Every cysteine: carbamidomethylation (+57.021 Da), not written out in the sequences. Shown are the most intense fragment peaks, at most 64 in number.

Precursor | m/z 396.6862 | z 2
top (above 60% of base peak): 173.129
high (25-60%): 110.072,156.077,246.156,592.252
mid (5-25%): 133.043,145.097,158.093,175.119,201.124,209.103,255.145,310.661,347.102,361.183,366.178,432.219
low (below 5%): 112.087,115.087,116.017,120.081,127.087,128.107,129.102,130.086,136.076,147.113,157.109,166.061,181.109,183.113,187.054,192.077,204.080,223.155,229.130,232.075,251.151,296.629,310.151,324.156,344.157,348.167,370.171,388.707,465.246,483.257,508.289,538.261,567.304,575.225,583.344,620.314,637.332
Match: SLCADAR
Posterior probability: 99%
Also possible: n/a
Modifications: only the fixed ones | Formula: C30H53N11O12S | Cleavages seen: 5 of 6 | Protein: Myelin proteolipid protein (PLP1, P60201) | Order not fixed by the main ion series: S1-L2
Interpreted peaks: immonium R-NH3 112.087 | immonium C(cam) 133.043 | y1-H2O 157.109 | y1-NH3 158.093 | a2 173.129 | y1 175.119 | b2-H2O 183.113 | b2 201.124 | int CA-CO 204.080 | y2-NH3 229.130 | int CA 232.075 | y2 246.156 | y5++ 296.629 | y3-NH3 344.157 | int CAD 347.102 | y3 361.183 | y4 432.219 | y5-NH3 575.225 | y5 592.252

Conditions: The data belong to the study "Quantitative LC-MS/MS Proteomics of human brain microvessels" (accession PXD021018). The material is from Homo sapiens. Conditions of this sample: material: brain microvessels; extract: tryptic peptides (FASP). The peptides result from digestion with trypsin. Data were collected with HCD fragmentation on Q Exactive HF.